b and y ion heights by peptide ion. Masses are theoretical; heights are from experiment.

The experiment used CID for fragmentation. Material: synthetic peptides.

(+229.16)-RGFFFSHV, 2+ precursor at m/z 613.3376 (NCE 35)
255.145	3	y2
342.177	1	y3
386.271	2	b1
443.293	2	b2
486.269	4	b6²⁺
489.246	1	y4
554.798	100	b7²⁺
590.361	4	b3
737.430	2	b4
840.404	2	y7
884.498	4	b5
971.530	6	b6

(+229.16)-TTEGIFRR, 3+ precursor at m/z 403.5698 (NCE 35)
175.119	19	y1
239.648	5	y3²⁺
296.190	2	y4²⁺
324.701	100	y5²⁺
331.220	5	y2
389.222	36	y6²⁺
432.266	8	b2
439.746	4	y7²⁺
478.288	8	y3
517.795	28	b7²⁺
561.308	31	b3
618.330	22	b4
648.394	1	y5
731.414	6	b5
878.484	2	y7

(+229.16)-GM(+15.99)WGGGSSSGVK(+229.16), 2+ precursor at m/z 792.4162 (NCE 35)
287.192	13	b1
376.276	100	y1
434.227	26	b2
475.344	17	y2
532.366	49	y3
619.398	40	y4
620.306	35	b3
649.324	4	y11²⁺
677.328	24	b4
706.430	42	y5
734.349	12	b5
793.462	1	y6
850.483	30	y7
878.403	21	b7
907.505	50	y8
964.526	77	y9
965.435	50	b8
1052.467	17	b9
1109.488	16	b10
1150.605	61	y10
1208.557	72	b11
1297.641	9	y11

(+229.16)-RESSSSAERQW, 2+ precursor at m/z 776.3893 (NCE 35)
333.156	3	y2
345.172	4	y5²⁺
386.271	18	b1
388.688	1	y6²⁺
467.743	4	b7²⁺
489.257	52	y3
515.314	11	b2
532.265	13	b8²⁺
602.346	28	b3
610.315	86	b9²⁺
618.299	8	y4
674.344	100	b10²⁺
689.378	25	b4
863.442	9	b6
934.479	8	b7
950.433	8	y8
1037.465	30	y9
1063.522	58	b8
1166.507	30	y10
1219.623	4	b9

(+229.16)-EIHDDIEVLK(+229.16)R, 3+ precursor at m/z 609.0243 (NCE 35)
175.119	3	y1
305.182	1	b3²⁺
323.234	2	y3²⁺
359.213	9	b1
362.695	2	b4²⁺
372.768	23	y4²⁺
420.208	16	b5²⁺
437.290	2	y5²⁺
472.297	10	b2
476.750	5	b6²⁺
493.832	100	y6²⁺
532.377	2	y2
541.272	15	b7²⁺
551.345	38	y7²⁺
590.806	7	b8²⁺
645.461	2	y3
647.348	2	b9²⁺
677.388	10	y9²⁺
724.383	23	b4
733.930	13	y10²⁺
744.529	2	y4
825.977	17	b10²⁺
839.410	43	b5
873.572	3	y5
952.494	2	b6
986.656	2	y6
1081.536	5	b7

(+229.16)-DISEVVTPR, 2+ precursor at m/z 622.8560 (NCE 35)
272.172	14	y2
345.197	67	b1
373.219	9	y3
458.281	27	b2
472.288	8	y4
545.313	21	b3
571.356	95	y5
674.356	100	b4
700.399	11	y6
773.424	59	b5
787.431	42	y7
872.493	60	b6
900.515	57	y8
973.540	51	b7
1070.593	6	b8

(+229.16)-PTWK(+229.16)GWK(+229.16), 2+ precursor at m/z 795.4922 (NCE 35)
376.276	56	y1
428.271	20	b2
486.308	9	b4²⁺
488.821	7	y4²⁺
514.818	8	b5²⁺
562.355	19	y2
581.860	19	y5²⁺
607.858	22	b6²⁺
614.350	21	b3
619.377	100	y3
632.384	3	y6²⁺
971.608	61	b4
976.634	49	y4
1028.629	24	b5
1162.714	35	y5
1214.709	39	b6
1263.761	17	y6

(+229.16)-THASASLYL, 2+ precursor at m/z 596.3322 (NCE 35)
295.165	19	y2
313.677	3	b4²⁺
349.195	10	b5²⁺
392.711	28	b6²⁺
408.249	4	y3
431.227	3	y8²⁺
449.253	72	b7²⁺
468.277	4	b2
495.281	3	y4
530.785	100	b8²⁺
539.314	19	b3
566.318	4	y5
626.346	3	b4
697.383	10	b5
784.415	8	b6
897.499	38	b7